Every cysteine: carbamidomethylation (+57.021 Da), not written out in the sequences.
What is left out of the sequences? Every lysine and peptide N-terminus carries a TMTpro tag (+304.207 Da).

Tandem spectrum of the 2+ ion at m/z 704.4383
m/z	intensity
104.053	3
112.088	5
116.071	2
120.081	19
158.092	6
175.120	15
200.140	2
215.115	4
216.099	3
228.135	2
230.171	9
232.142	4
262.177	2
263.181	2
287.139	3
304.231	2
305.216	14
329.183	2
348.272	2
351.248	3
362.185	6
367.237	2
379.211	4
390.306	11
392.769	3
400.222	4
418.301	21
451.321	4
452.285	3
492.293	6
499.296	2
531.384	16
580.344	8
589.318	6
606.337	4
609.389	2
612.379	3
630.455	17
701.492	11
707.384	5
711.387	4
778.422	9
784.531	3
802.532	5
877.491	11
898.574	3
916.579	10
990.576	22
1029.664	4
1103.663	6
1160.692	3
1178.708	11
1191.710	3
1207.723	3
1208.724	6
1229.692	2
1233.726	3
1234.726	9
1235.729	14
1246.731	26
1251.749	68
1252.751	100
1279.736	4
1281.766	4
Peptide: ILVATNLFGR, 99%
Mods: only the fixed ones | Theoretical neutral mass: 1406.8570 Da | Matched intensity: 43% | Cleavages seen: 9 of 9 | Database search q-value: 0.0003 | Neutral mass: 1406.862 Da | Order not fixed by the main ion series: none
Ion assignments:
- 112.09: Imm-R-NH3
- 120.08: Imm-F
- 158.09: y1-NH3
- 175.12: y1
- 215.12: y2-NH3
- 232.14: y2
- 305.22: tag ion
- 329.18: int TNL
- 362.19: y3-NH3
- 379.21: y3
- 390.31: a1
- 400.22: int ATNL
- 418.30: b1
- 492.29: y4
- 531.38: b2
- 589.32: y5-NH3
- 606.34: y5
- 630.46: b3
- 701.49: b4
- 707.38: y6
- 778.42: y7
- 784.53: b5-H2O
- 802.53: b5
- 877.49: y8
- 898.57: b6-H2O
- 916.58: b6
- 990.58: y9
- 1029.66: b7

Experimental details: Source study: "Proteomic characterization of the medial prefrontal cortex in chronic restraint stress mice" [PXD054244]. Sample source (organism): Mus musculus. Sample details: material: medial prefrontal cortex. Peptides were produced with trypsin as the protease. The measurements were made on Orbitrap Fusion Lumos.